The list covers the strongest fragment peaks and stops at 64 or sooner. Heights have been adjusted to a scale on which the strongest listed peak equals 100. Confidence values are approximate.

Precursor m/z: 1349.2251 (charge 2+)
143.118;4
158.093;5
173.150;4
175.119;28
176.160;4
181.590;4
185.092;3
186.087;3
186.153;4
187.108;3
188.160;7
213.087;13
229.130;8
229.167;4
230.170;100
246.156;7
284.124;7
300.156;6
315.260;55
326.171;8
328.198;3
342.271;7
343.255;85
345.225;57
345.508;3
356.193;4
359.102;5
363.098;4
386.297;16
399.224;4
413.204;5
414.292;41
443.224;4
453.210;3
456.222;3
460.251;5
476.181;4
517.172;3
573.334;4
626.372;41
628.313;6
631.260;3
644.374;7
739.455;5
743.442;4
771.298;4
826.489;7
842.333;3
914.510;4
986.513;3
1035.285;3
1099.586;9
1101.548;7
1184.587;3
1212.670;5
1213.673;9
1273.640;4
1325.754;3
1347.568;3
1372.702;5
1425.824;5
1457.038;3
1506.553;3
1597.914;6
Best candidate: [TMT6plex]-LAPDLSC[Carbamidomethyl]DTAVILGQGNVALDVAR (prob. 99%)
Chemical formula: C113[13C]4H198N31[15N]O38S
Precursor mass error: -0.5 ppm
Explained intensity: 85%
Bond coverage: 19 of 23
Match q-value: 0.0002
Taxon: Rattus norvegicus
Annotation: 175.119: y1 +R | 246.156: y2 +A | 345.225: y3 +V | 460.251: y4 +D | 573.334: y5 +L | 644.374: y6 +A | 743.442: y7 +V | 914.510: y9 +GN | 1099.586: y11 +GQ | 1212.670: y12 +L | 1325.754: y13 +I | 343.255: b1 +[TMT6plex]-L | 414.292: b2 +A | 626.372: b4 +PD | 739.455: b5 +L | 826.489: b6 +S | 986.513: b7 +C[Carbamidomethyl] | 1101.548: b8 +D | 1273.640: b10 +TA | 1372.702: b11 +V | 158.093: y1-NH3 | 229.130: y2-NH3 | 328.198: y3-NH3 | 443.224: y4-NH3 | 1184.587: b9-H2O | 315.260: a1 | 386.297: a2 | 185.092: internal PD-CO | 186.087: internal GQ | 213.087: internal PD | 284.124: internal APD | 300.156: internal ALD | 326.171: internal PDL | 356.193: internal LGQG | 363.098: internal SC[Carbamidomethyl]D | 399.224: internal VALD | 413.204: internal PDLS | 476.181: internal DLSC[Carbamidomethyl] | 230.170: cleaved tag

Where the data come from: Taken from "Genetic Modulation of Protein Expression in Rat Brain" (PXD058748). Species of origin: Rattus norvegicus. Sample conditions: material: whole brain. Digested with trypsin. Instrument and fragmentation method: Orbitrap Fusion, HCD.